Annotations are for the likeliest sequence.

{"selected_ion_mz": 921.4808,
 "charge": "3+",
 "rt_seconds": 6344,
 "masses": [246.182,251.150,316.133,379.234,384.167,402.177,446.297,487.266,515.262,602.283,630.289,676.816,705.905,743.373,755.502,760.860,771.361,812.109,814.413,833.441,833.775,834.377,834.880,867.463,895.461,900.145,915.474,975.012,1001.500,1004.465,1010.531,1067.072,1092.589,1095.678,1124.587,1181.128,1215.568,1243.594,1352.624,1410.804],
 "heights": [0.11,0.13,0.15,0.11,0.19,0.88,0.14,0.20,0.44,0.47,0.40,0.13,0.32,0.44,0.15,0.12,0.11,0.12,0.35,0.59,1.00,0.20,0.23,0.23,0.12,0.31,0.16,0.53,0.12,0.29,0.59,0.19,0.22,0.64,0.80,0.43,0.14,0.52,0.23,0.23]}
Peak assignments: 246.18 y2 | 446.30 y4 | 755.50 y7 | 1095.68 y11 | 1410.80 y14 | 705.91 y14++ | 867.46 y17++ | 975.01 y20++ | 1010.53 y21++ | 1067.07 y22++ | 1124.59 y23++ | 1181.13 y24++ | 833.44 y25+++ | 402.18 b3 | 515.26 b4 | 630.29 b5 | 743.37 b6 | 814.41 b7 | 1215.57 b12 | 1352.62 b13 | 676.82 b13++ | 760.86 b15++ | 834.38 b16++ | 1004.47 b20++ | 1092.59 y23-CH4SO++ | 384.17 b3-H2O | 487.27 a4 | 900.15 parent-CH4SO+++ | 915.47 parent-H2O+++ | 251.15 internal HI | 316.13 internal PAM(ox) | 833.78 y25+++ 13C | 834.88 b16++ 13C
Proposed peptide: YTHIDIAGSAGEHPAM(ox)PTAAPLVSLVK - high
Modified residues: oxidation on M16; Formula: C123H196N32O38S; Theoretical neutral mass: 2761.4109 Da; Precursor error: +3.5 ppm; Intensity explained: 88%; Bonds covered: 14 of 26; From protein: Dipeptidase B, isoform A (Dip-B, Q9VFQ9); Species: Drosophila melanogaster; Precursor neutral mass: 2761.421 Da; Order not shown by the fragments: Y1-T2, G8-A10, G11-E12, P14-A15, P17-A20, P21-V23, S24-L25, V26-K27

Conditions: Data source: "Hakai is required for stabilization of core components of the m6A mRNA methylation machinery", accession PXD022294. The sample was taken from Drosophila melanogaster. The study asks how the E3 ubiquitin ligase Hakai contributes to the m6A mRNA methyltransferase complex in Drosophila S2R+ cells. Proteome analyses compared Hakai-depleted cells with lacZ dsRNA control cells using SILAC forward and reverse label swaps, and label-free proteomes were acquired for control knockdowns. Sample details: strain: S2R+; material: cells; silac mix: Hakai knockdown (heavy) vs lacZ control knockdown (light), forward. Proteins were digested with trypsin. Precursors were fragmented using HCD; instrument: Q Exactive Plus.